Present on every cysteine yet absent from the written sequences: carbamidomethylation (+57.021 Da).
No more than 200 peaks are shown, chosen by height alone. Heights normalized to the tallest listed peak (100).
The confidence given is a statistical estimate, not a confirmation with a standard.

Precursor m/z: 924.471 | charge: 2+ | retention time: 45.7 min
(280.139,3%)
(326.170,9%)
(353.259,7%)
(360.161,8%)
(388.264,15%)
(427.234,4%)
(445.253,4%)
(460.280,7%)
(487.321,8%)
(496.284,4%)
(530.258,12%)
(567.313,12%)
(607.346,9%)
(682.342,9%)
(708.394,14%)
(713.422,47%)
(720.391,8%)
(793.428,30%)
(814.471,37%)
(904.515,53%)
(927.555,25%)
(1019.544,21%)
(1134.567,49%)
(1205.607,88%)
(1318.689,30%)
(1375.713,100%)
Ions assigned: 326.17 is internal DPL | 460.28 is y4 | 530.26 is b5 | 567.31 is internal PLGLAD | 607.35 is y5 | 708.39 is y6 | 793.43 is y15 2+ | 904.52 is y8 | 1019.54 is y9 | 1134.57 is y10 | 1205.61 is y11 | 1318.69 is y12 | 1375.71 is y13
Ranking:
#1 FDPLGLADDPVTFAELK (0.90)
Elemental formula: C86H130N18O27 | Calculated mass: 1846.9353 Da | Explained intensity: 71% | Cleavages seen: 10 of 16 | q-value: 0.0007 | Organism: Arabidopsis thaliana | Neutral mass: 1846.927 Da | Specificity: one end was not made by the enzyme | Order not fixed by the main ion series: F1-D2, P3-L4, P10-V11, A14-K17

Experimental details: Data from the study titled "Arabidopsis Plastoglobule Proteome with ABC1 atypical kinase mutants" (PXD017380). The sample is from Arabidopsis thaliana. Experimental condition: strain: Col-0; time: 2.5 weeks growth; medium: soil, 16 hour photoperiod. Digestion enzyme: trypsin. Run on Q Exactive.